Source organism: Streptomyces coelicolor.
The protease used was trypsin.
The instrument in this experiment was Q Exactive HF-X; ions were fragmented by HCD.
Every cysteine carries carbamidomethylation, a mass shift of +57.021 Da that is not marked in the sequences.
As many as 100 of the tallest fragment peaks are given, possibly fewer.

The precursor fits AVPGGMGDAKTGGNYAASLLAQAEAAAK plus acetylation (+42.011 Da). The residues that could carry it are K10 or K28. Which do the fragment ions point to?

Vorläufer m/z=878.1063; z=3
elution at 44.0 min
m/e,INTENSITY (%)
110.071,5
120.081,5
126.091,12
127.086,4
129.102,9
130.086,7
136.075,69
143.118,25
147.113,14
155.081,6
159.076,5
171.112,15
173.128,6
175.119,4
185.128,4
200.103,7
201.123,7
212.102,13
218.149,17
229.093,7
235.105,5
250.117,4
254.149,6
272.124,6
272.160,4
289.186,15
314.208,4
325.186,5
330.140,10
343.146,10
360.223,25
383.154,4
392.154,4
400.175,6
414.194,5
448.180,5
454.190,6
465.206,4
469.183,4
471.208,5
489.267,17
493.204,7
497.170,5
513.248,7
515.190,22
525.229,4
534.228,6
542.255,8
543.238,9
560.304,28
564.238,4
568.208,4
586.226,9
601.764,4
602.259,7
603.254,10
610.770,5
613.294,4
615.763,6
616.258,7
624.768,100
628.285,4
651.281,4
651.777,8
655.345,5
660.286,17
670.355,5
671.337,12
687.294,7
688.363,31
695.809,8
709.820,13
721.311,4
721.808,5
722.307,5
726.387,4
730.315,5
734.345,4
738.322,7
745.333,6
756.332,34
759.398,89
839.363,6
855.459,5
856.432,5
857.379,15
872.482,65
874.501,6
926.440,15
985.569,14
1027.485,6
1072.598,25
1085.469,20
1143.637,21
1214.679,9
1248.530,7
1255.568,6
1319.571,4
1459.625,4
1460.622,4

Assigned site K10: AVPGGMGDAK(ac)TGGNYAASLLAQAEAAAK. The modification must be on K10, not on K28, to fit y7+ at 688.363, y8+ at 759.398 and y9+ at 872.482.

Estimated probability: 99%
Labelled peaks:
mz,ion
759.398,y8+
136.075,Y immonium
872.482,y9+
756.332,b9+
688.363,y7+
560.304,y6+
360.223,y4+
143.118,a2+
1072.598,y11+
515.190,internal PGGMGD
1143.637,y12+
489.267,y5+
218.149,y2+
289.186,y3+
171.112,b2+
926.440,b10+
985.569,y10+
147.113,y1+
709.820,b15++
212.102,internal PGG
671.337,y7-NH3+
126.091,K(ac)-NH3 immonium
330.140,internal TGGN
1214.679,y13+
129.102,y1-H2O+
201.123,y2-NH3+
229.093,internal GGN
513.248,b6+
738.322,b9-H2O+
130.086,y1-NH3+
200.103,internal AQ
1255.568,b14+
1027.485,b11+
272.124,internal AEA
745.333,b16++
155.081,internal PG
254.149,internal VPG
325.186,b4+
235.105,internal YA
159.076,internal TG
855.459,y9-NH3+
414.194,internal GDAK(ac)
670.355,y7-H2O+
185.128,internal LA
272.160,y3-NH3+
392.154,internal GGNY
628.285,b14++
127.086,internal PG-CO
314.208,internal SLL